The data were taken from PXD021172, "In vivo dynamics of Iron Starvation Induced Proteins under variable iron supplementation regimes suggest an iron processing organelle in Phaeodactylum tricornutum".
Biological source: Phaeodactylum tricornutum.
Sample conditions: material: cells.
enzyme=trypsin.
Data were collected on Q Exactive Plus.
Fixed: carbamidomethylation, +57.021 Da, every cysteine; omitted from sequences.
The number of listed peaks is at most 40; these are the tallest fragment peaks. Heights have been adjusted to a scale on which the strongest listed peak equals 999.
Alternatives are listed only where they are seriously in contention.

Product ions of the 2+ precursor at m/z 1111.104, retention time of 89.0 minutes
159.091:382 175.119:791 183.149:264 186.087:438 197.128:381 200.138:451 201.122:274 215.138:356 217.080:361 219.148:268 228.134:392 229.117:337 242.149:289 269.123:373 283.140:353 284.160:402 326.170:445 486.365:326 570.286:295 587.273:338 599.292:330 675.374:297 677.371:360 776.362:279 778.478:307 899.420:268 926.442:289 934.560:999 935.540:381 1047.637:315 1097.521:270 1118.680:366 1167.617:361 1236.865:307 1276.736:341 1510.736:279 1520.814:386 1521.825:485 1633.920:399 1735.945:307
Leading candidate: STLNATLDESAALGVYELLLK
Reliability: 0.90
Modified residues: none
Formula: C99H165N23O34
Calculated mass: 2220.1889 Da
Explained intensity: 33%
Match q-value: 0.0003
Taxon: Phaeodactylum tricornutum
Order not shown by the fragments: S1-T6, D8-E9, S10-A11, G14-V15, Y16-E17, L18-K21
Interpreted peaks:
159.091 382 ?
175.119 791 ?
183.149 264 ?
186.087 438 ?
197.128 381 ?
200.138 451 ?
201.122 274 ?
215.138 356 ?
217.080 361 ?
219.148 268 ?
228.134 392 ?
229.117 337 ?
242.149 289 int(ALG)
269.123 373 ?
283.140 353 ?
284.160 402 b3-H2O
326.170 445 ?
486.365 326 y4
570.286 295 b6-H2O
587.273 338 ?
599.292 330 ?
675.374 297 ?
677.371 360 ?
776.362 279 ?
778.478 307 y6
899.420 268 ?
926.442 289 ?
934.560 999 y8
935.540 381 ?
1047.637 315 y9
1097.521 270 ?
1118.680 366 y10
1167.617 361 ?
1236.865 307 ?
1276.736 341 y12
1510.736 279 ?
1520.814 386 y14
1521.825 485 y14+i
1633.920 399 y15
1735.945 307 ?